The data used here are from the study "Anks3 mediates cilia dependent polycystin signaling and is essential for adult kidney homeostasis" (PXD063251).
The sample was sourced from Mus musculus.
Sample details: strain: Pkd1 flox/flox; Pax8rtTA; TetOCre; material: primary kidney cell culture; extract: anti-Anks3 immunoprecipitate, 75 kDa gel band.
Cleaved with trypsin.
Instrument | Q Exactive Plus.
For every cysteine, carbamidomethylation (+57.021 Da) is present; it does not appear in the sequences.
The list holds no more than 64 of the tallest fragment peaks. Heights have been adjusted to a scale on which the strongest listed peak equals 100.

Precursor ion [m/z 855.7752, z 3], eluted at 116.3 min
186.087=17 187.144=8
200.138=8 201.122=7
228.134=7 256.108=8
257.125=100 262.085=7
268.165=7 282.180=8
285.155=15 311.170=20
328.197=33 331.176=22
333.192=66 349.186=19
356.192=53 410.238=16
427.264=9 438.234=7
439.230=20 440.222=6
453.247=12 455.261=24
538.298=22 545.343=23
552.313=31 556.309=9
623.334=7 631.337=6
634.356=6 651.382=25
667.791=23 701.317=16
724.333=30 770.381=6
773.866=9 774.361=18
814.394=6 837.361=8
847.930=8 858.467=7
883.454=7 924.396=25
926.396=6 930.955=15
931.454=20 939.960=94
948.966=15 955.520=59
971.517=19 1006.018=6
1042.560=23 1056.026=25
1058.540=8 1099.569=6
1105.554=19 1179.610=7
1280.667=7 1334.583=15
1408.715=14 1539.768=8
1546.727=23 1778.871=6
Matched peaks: 186.09 internal GQ, 200.14 internal QV-CO, 201.12 internal VT, 228.13 internal QV, 257.13 b3, 285.16 internal GQV, 328.20 a4, 333.19 y2, 356.19 b4, 427.26 a5, 438.23 b5-NH3, 455.26 b5, 538.30 b6-H2O, 545.34 y4, 556.31 b6, 651.38 b7-H2O, 847.93 y17++, 858.47 y7, 939.96 y18-H2O++, 948.97 y18++, 955.52 y8, 1042.56 y9, 1056.03 y20++, 1058.54 b22-H2O++, 1105.55 y21++, 1179.61 y10, 1280.67 y11, 1408.72 y13
Rank 1: AGQVVTIW(+15.99)ASGAGATHSPPTDLVWK, probability 90%
Formula: C116H177N31O35
Calculated monoisotopic mass: 2564.3023 Da
Intensity explained: 60%
Cleavages seen: 14 of 24
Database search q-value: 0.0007